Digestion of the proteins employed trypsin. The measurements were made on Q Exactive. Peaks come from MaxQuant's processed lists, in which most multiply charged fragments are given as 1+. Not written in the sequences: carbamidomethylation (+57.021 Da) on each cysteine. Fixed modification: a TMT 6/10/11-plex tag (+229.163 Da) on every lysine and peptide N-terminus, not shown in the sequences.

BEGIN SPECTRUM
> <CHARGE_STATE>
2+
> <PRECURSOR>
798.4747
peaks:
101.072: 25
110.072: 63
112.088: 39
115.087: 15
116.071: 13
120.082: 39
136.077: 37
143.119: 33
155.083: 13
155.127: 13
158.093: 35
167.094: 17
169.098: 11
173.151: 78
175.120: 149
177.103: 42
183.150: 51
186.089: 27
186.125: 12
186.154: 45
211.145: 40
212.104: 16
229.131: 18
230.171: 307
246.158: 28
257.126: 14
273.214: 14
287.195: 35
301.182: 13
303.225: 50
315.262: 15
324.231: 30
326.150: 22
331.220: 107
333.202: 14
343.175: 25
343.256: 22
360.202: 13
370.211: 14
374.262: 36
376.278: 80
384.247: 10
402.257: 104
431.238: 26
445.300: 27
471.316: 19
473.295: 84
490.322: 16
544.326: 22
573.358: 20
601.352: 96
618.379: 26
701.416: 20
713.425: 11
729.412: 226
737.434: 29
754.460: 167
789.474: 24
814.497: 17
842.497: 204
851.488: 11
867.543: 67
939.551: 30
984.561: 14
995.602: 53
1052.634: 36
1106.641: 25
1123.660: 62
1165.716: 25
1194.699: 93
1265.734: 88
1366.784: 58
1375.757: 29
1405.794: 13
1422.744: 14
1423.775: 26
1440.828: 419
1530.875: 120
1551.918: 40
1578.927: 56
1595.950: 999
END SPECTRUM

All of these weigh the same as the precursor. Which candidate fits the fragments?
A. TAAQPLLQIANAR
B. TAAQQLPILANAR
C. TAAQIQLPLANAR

Answer: B (TAAQQLPILANAR).

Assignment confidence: 0.99
Fragment assignments:
y1 +R	175.120
y2 +A	246.158
y3 +N	360.202
y4 +A	431.238
y5 +L	544.326
y7 +PI	754.460
y8 +L	867.543
y9 +Q	995.602
y10 +Q	1123.660
y11 +A	1194.699
y12 +A	1265.734
b1 +T	331.220
b2 +A	402.257
b3 +A	473.295
b4 +Q	601.352
b5 +Q	729.412
b6 +L	842.497
b7 +P	939.551
b8 +I	1052.634
b9 +L	1165.716
y1-NH3	158.093
y2-NH3	229.131
y3-NH3	343.175
y7-NH3	737.434
y10-NH3	1106.641
b2-H2O	384.247
a1	303.225
a2	374.262
a3	445.300
a4	573.358
a5	701.416
a6	814.497
precursor-H2O++	789.474
precursor	1595.950
ANA internal	257.126
LPI internal	324.231
QQL internal	370.211
Imm-Q	101.072
Imm-R-NH3	112.088
whole tag	230.171